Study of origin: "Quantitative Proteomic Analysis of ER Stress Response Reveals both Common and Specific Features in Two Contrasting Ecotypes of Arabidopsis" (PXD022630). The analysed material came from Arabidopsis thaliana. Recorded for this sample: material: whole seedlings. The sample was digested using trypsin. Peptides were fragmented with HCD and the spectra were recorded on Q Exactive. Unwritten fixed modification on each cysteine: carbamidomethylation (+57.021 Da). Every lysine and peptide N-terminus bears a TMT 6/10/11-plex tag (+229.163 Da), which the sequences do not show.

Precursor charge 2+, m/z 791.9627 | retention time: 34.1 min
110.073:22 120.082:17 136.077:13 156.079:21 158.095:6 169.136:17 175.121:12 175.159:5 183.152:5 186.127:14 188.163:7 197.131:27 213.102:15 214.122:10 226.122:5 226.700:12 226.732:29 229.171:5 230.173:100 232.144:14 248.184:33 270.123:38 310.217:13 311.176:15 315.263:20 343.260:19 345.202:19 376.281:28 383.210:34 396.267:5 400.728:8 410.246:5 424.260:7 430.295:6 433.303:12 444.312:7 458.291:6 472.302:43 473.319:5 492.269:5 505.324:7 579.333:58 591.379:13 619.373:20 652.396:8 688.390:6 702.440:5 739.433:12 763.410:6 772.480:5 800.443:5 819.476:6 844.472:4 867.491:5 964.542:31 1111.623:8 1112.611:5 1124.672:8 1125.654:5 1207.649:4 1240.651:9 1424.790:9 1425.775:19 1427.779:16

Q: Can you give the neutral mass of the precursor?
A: The m/z less the proton mass (1.00728), all multiplied by 2, is 1581.911 Da.

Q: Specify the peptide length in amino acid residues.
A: It has 9 residues.

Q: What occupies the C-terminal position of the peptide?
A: K, lysine.

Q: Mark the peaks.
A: y_1 +K = 376.28 | y_2 +E = 505.32 | y_3 +F = 652.40 | y_4 +S = 739.43 | y_5 +Q = 867.49 | y_6 +P = 964.54 | y_7 +F = 1111.62 | y_8 +E = 1240.65 | b_1 +I = 343.26 | b_2 +E = 472.30 | b_3 +F = 619.37 | b_8 = 1207.65 | a_1 = 315.26 | a_2 = 444.31 | a_3 = 591.38 | F immonium = 120.08 | cleaved tag = 230.17 | y_7 iso1 = 1112.61

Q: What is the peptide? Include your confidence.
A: IEFPQSFEK
P(correct): 99%